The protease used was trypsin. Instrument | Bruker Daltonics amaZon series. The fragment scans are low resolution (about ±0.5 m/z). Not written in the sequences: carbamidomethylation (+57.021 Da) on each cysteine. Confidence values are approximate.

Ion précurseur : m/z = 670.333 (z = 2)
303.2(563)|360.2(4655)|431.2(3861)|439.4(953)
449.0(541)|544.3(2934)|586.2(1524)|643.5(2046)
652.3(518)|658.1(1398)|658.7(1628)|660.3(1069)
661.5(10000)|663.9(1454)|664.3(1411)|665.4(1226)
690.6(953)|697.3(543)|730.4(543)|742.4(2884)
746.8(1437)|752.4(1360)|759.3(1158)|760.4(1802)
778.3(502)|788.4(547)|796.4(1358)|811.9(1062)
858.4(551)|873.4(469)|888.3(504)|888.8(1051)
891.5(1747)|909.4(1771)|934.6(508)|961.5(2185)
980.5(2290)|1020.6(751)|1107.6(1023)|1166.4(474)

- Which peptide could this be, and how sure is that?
  TMSYDVVIAGQR
Probability: 0.99

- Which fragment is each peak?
  303.2 -> y2, 360.2 -> y3, 431.2 -> y4, 544.3 -> y5, 643.5 -> y6, 661.5 -> precursor-H2O²⁺, 697.3 -> b6, 742.4 -> y7, 778.3 -> b7-H2O, 796.4 -> b7, 891.5 -> b8-H2O, 909.4 -> b8, 980.5 -> b9, 1020.6 -> y9, 1107.6 -> y10

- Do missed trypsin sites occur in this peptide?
  None.

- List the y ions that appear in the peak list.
  y2, y3, y4, y5, y6, y7, y9 and y10.